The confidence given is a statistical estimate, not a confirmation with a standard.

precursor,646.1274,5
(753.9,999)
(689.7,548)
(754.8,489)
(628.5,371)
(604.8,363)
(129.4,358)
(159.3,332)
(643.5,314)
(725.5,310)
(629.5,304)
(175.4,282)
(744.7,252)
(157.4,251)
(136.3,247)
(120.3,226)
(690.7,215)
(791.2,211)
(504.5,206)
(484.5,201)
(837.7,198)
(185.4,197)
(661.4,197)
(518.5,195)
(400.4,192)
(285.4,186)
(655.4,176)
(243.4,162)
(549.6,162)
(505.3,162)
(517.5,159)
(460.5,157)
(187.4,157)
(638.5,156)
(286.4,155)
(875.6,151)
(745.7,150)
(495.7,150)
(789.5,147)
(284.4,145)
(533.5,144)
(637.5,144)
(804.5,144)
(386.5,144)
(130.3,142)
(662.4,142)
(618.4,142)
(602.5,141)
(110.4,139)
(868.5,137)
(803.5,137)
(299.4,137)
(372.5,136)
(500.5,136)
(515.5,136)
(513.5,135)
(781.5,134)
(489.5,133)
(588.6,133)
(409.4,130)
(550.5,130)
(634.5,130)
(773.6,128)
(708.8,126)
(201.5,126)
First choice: FHDIPNTAAHAVAAAADLGVWMVNVHASGGAR (firm)
Mods: none
Theoretical neutral mass: 3225.5890 Da
Cleavages seen: 10 of 31
Neutral mass: 3225.601 Da
Interpreted peaks: 110.4 [imm H], 120.3 [imm F], 157.4 [y1-H2O], 159.3 [imm W], 175.4 [y1], 285.4 [b2], 400.4 [b3], 484.5 [b9^2+ or y10^2+], 500.5 [y6-H2O], 513.5 [b4], 518.5 [y6], 588.6 [b11^2+], 604.8 [y18^3+], 637.5 [y7-H2O], 655.4 [y7], 744.7 [b15^2+], 837.7 [b17^2+]

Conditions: Species sampled: Escherichia coli. Sample details: material: cell pellet; medium: Mueller-Hinton II broth; time: overnight culture. Protein digestion was performed with trypsin. Acquisition details: instrument Orbitrap Fusion Lumos, fragmentation HCD. Fragment tolerance: 0.5 m/z.